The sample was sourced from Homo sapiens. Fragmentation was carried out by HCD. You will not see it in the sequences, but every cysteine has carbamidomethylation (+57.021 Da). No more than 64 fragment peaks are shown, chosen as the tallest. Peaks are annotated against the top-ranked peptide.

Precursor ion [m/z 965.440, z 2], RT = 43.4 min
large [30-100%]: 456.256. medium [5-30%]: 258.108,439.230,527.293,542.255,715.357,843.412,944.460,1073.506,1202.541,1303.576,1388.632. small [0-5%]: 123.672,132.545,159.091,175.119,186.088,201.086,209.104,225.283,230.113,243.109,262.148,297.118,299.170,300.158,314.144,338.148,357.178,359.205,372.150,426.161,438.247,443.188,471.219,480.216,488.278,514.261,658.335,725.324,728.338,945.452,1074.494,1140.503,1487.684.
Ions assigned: 159.09 -> Imm-W; 175.12 -> y(1); 186.09 -> b(2); 230.11 -> internal TQ; 243.11 -> internal NQ; 258.11 -> internal QE; 262.15 -> y(2); 297.12 -> b(3)-NH3; 314.14 -> b(3); 357.18 -> internal QEV; 359.21 -> y(3); 372.15 -> internal NQE; 426.16 -> b(4)-NH3; 438.25 -> y(4)-H2O; 439.23 -> y(4)-NH3; 443.19 -> b(4); 456.26 -> y(4); 471.22 -> internal NQEV; 514.26 -> a(5); 527.29 -> y(5); 542.26 -> b(5); 658.34 -> y(6); 715.36 -> y(7); 728.34 -> b(6); 843.41 -> y(8); 944.46 -> y(9); 1073.51 -> y(10); 1202.54 -> y(11); 1388.63 -> y(12); 1487.68 -> y(13)
Possible sequences: {"ANQEVWEETQGMAPPSR": "99%"}
PTMs: none; Molecular formula: C81H124N24O29S; Source protein: HAUS augmin-like complex subunit 8 (HAUS8, Q9BT25); Position in protein: 329-345